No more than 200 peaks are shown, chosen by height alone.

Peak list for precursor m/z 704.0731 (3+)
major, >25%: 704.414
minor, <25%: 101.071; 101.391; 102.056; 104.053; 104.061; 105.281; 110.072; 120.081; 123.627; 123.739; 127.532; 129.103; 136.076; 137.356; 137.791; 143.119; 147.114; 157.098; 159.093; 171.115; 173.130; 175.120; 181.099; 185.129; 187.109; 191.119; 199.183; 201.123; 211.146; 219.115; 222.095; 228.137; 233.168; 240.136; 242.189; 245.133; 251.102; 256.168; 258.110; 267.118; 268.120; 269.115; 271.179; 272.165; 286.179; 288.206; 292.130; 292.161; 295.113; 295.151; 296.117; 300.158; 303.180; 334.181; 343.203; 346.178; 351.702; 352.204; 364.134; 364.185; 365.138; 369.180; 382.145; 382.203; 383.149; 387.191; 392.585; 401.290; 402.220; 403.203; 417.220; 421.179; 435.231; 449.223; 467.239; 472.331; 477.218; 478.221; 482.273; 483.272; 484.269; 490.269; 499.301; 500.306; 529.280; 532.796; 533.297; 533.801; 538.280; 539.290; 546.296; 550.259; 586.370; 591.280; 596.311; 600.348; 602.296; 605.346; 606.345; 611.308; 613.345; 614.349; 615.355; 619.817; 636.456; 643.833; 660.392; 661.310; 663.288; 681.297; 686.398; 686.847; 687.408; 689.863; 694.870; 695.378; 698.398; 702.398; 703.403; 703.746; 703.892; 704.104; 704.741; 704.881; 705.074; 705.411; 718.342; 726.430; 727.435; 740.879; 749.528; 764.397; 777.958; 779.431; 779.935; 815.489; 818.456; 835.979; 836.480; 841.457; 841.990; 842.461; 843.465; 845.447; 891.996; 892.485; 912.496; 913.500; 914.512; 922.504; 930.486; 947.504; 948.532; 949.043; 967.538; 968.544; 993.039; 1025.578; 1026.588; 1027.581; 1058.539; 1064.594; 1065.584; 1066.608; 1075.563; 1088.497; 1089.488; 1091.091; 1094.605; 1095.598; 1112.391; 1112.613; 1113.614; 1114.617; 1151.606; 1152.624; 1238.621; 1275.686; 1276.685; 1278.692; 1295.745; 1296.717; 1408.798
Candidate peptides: {"LKAPLLLTESNDIPPAVYR": "90%"}
Molecular formula: C97H160N24O28
Calculated mass: 2109.1834 Da
Explained intensity: 12%
Backbone bonds with an ion: 8 of 18
Order not fixed by the main ion series: L1-K2, A3-L6, T8-N11, P15-Y18
Peak labels: {"175.120": "y1", "605.346": "y5", "303.180": "y5²⁺", "702.398": "y6", "351.702": "y6²⁺", "815.489": "y7", "930.486": "y8", "242.189": "b2", "636.456": "b6", "749.528": "b7", "1295.745": "b12", "1408.798": "b13", "912.496": "y8-H2O", "1278.692": "b12-NH3", "698.398": "precursor-NH3³⁺", "102.056": "immonium E", "136.076": "immonium Y", "352.204": "y6²⁺ iso1", "606.345": "y5 iso1", "703.403": "y6 iso1", "913.500": "y8-H2O iso1"}
Likely also present: GVVSPPYSVNFLK, charge 2, m/z 703.89; its peaks: y1 147.114, b2 157.098, b3 256.168, b4 343.203, y8 967.538, y9 1064.594

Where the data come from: The sample is from Acididesulfobacillus acetoxydans. Sample conditions: strain: DSM 29876; material: cells; medium: anoxic basal medium with glycerol and yeast extract; time: mid-exponential phase; treatment: nitrate as electron acceptor (20 mM nitrate). Proteins were proteolysed with trypsin. Mass spectrometer: Orbitrap Exploris 480. Fragmentation method: HCD.